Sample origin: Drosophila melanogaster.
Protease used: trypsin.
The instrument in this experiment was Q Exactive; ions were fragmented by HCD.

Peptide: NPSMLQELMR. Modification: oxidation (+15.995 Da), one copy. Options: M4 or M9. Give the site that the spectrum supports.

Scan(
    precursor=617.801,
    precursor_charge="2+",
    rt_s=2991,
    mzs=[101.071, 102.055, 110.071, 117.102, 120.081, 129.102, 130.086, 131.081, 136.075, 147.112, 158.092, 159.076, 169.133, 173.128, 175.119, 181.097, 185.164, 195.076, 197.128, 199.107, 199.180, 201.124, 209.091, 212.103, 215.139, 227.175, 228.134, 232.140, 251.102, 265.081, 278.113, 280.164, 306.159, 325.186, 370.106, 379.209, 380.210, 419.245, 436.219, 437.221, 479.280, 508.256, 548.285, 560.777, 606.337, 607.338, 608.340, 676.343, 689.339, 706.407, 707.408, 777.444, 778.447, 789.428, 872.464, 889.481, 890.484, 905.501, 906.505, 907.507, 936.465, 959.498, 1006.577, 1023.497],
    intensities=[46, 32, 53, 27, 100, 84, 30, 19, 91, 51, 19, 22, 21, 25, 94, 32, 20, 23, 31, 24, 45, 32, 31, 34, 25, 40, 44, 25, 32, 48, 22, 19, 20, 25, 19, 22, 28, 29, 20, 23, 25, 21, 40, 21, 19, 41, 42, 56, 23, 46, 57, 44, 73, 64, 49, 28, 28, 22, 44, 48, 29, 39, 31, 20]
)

There is a fit between y4 at 548.285, y5 at 676.343 and y6 at 789.428 and M4, and none between y4 at 548.285, y5 at 676.343 and y6 at 789.428 and M9. Site = M4; peptide = NPSM[Oxidation]LQELMR.

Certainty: almost certain, 99%
Identified fragments: y1 (175.12) | y6 (789.43) | y5 (676.34) | y7-CH4SO (872.46) | Imm-Q (101.07) | y4 (548.29) | y8-CH4SO (959.50) | b2 (212.10) | Imm-E (102.06) | y3 (419.25) | y7 (936.47) | b2-NH3 (195.08) | y9 2+ (560.78) | y8 (1023.50) | y2 (306.16) | y1-NH3 (158.09)